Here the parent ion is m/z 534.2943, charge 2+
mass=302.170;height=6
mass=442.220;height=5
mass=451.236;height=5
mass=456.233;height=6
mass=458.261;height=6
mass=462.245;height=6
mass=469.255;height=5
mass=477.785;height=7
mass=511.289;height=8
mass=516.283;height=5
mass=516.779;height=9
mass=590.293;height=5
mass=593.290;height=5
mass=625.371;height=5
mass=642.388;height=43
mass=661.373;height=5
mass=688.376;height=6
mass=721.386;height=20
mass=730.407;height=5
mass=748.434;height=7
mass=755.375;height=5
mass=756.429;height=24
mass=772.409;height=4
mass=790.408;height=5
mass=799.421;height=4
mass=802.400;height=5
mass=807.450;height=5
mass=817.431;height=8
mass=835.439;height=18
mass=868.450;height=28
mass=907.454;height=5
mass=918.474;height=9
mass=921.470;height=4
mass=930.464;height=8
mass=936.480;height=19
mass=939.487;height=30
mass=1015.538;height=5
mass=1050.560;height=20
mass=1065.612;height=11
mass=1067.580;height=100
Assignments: y5 593.290; y6 721.386; y7 868.450; y8 939.487; b5 661.373; b7 835.439; b8 936.480; y3-H2O 302.170; y8-H2O 921.470; b6-H2O 730.407; b7-H2O 817.431; b8-H2O 918.474; a7 807.450; prec 1067.580; int(FKW) 462.245
ID: KAFKWSSTL (0.99)
PTMs: none
Calculated mass: 1066.5811 Da
Cleavages seen: 7 of 8
Residues whose order the peaks leave open: none

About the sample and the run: Sample origin: Homo sapiens. Conditions of this sample: material: pleural effusion cells; clinical group: epithelioid malignant pleural mesothelioma; extract: HLA class I peptides (W6/32 immunoprecipitation). No protease digestion was performed before the peptides were measured. Mass spectrometer: Bruker Daltonics timsTOF series.